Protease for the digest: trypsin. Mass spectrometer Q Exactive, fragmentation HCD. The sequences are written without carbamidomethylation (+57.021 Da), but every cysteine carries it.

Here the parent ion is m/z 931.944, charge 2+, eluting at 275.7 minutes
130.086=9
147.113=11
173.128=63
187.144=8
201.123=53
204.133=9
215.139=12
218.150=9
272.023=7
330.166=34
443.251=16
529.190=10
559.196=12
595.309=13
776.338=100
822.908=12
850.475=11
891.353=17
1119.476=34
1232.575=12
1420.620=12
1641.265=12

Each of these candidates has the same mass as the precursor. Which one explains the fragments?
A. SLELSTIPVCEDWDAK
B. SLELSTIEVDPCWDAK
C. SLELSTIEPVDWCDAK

Result: B, SLELSTIEVDPCWDAK.

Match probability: 99%
Ions assigned: y1+ = 147.113, y2+ = 218.150, y6+ = 776.338, y7+ = 891.353, y9+ = 1119.476, y10+ = 1232.575, y12+ = 1420.620, b2+ = 201.123, b3+ = 330.166, b4+ = 443.251, y1-NH3+ = 130.086, a2+ = 173.128, TI-CO internal = 187.144, TI internal = 215.139, DPCW internal = 559.196